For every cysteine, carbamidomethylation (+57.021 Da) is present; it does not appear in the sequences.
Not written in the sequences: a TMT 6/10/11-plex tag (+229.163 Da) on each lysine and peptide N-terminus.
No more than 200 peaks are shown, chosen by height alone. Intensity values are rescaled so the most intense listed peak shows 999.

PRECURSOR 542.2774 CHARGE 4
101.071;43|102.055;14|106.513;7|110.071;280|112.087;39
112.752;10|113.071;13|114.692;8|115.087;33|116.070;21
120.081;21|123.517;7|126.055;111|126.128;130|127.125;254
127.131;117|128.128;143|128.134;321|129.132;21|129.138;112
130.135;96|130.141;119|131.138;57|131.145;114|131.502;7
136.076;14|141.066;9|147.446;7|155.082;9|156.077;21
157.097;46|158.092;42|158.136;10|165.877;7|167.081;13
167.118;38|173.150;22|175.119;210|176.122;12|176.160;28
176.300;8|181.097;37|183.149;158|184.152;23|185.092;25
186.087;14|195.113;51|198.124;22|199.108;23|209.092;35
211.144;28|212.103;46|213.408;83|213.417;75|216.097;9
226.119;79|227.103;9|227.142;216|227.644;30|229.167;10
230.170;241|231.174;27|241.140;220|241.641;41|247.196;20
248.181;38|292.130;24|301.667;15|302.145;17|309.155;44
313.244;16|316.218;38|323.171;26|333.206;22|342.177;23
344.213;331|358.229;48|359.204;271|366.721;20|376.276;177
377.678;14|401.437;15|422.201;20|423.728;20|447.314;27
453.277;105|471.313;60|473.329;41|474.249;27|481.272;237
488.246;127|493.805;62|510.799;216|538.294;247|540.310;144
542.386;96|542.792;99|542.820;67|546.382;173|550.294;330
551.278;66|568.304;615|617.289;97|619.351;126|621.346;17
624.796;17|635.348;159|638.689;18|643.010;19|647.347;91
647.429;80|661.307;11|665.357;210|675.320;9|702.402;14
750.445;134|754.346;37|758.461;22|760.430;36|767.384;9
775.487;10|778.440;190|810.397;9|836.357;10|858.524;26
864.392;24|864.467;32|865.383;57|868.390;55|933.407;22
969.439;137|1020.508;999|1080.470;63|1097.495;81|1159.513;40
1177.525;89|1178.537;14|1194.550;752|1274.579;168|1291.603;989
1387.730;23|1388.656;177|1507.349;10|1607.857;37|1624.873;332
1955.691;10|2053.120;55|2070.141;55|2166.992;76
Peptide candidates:
- NHSPLPPPQTNHEEPSR	firm
Formula: C90[13C]4H145N28[15N]O30 | Mass error: -0.5 ppm | Matched intensity: 65% | Backbone bonds with an ion: 15 of 16 | Neutral mass: 2165.080 Da
Fragment assignments:
m/z 175.119: y1
m/z 359.204: y3
m/z 488.246: y4
m/z 617.289: y5
m/z 754.346: y6
m/z 377.678: y6++
m/z 868.390: y7
m/z 969.439: y8
m/z 1097.495: y9
m/z 1194.550: y10
m/z 1291.603: y11
m/z 1388.656: y12
m/z 344.213: b1
m/z 481.272: b2
m/z 241.140: b2++
m/z 568.304: b3
m/z 665.357: b4
m/z 778.440: b5
m/z 158.092: y1-NH3
m/z 342.177: y3-NH3
m/z 1080.470: y9-NH3
m/z 1177.525: y10-NH3
m/z 1274.579: y11-NH3
m/z 550.294: b3-H2O
m/z 551.278: b3-NH3
m/z 647.347: b4-H2O
m/z 760.430: b5-H2O
m/z 316.218: a1
m/z 453.277: a2
m/z 540.310: a3
m/z 750.445: a5
m/z 157.097: SP-CO internal
m/z 167.081: SP-H2O internal
m/z 167.118: PP-CO internal
m/z 183.149: PL-CO internal
m/z 185.092: SP internal
m/z 195.113: PP internal
m/z 198.124: PQ-CO internal
m/z 199.108: EP-CO internal
m/z 209.092: EP-H2O internal
m/z 211.144: PL internal
m/z 216.097: TN internal
m/z 226.119: PQ internal
m/z 227.103: EP internal
m/z 323.171: PPQ internal
m/z 675.320: PPQTNH internal
m/z 101.071: immonium Q
m/z 102.055: immonium E
m/z 110.071: immonium H
m/z 112.087: immonium R-NH3
m/z 230.170: cleaved tag
m/z 126.128: tag reporter
m/z 127.125: tag reporter
m/z 127.131: tag reporter
m/z 128.128: tag reporter
m/z 128.134: tag reporter
m/z 129.132: tag reporter
m/z 129.138: tag reporter
m/z 130.135: tag reporter
m/z 130.141: tag reporter
m/z 131.138: tag reporter
m/z 131.145: tag reporter
m/z 176.122: y1 iso1
m/z 184.152: PL-CO internal iso1
m/z 231.174: cleaved tag iso1
m/z 241.641: b2++ iso1
m/z 1178.537: y10-NH3 iso1

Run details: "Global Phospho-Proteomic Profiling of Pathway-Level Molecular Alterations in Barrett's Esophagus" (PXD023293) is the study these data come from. Organism of origin: Homo sapiens. Experimental condition: material: esophageal biopsy; multiplexed: Barrett's esophagus, paired adjacent normal and non-Barrett's control biopsies. Proteolysis was carried out with trypsin. The data come from Q Exactive HF-X. The peak lists were processed by MaxQuant, which moves fragments of known charge to their 1+ m/z.